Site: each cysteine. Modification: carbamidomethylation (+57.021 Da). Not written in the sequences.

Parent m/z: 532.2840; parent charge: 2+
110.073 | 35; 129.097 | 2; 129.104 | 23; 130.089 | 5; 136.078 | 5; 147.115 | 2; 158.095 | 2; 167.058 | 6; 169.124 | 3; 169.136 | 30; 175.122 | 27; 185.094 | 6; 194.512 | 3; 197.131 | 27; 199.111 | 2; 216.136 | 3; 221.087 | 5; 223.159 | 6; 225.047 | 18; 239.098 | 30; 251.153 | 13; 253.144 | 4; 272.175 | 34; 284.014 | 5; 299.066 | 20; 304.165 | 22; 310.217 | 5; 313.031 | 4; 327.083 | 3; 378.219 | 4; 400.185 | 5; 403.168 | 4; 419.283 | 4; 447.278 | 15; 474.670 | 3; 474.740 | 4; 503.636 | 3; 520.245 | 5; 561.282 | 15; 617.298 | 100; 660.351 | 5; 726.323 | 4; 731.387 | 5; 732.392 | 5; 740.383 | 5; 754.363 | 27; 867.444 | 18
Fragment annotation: 175.122: y1+ +R; 304.165: y2+ +E; 520.245: y4+ +SE; 617.298: y5+ +P; 754.363: y6+ +H; 867.444: y7+ +L; 197.131: b2+ +PV; 310.217: b3+ +L; 447.278: b4+ +H; 158.095: y1-NH3+; 169.136: a2+; 419.283: a4+; 185.094: int(PS); 223.159: int(LH-CO); 251.153: int(LH); 110.073: imm. H
Match: PVLHPSEER (almost certain, 99%)
Molecular formula: C46H74N14O15; Matched intensity: 59%; Protein match: Endosomal transmembrane epsin interactor 1 (ENTREP1, Q15884); Residues the ladder does not order: P1-V2, S6-E7

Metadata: The sample was prepared from Homo sapiens. Dissociation method: HCD.